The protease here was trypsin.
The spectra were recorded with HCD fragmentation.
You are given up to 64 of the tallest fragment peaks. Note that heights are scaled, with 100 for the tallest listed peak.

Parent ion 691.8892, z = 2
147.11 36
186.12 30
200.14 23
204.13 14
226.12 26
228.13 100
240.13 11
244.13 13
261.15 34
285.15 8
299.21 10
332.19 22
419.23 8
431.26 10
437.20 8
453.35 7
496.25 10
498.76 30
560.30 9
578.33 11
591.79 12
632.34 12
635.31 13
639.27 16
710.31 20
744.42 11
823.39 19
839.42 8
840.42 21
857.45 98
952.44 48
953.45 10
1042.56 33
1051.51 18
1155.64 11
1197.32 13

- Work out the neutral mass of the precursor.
  1381.764 Da, from (m/z − 1.00728) × 2.

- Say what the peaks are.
  y1 (147.11); y2 (204.13); y4 (419.23); y6 (632.34); y8 (857.45); y10 (1042.56); y11 (1155.64); y11^2+ (578.33); b2 (228.13); y2-H2O (186.12); y8-NH3 (840.42); a2 (200.14); int. PQ (226.12); int. NIG (285.15); int. IGK (299.21)

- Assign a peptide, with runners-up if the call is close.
  INIGKPQVNTNGK, probability 99%

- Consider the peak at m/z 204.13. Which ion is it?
  m/z 204.13 is identified as y2, representing the last 2 residues (GK), charge 1+.

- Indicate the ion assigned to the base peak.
  mz=228.13; ion=b2; description=the first 2 residues (IN), charge 1+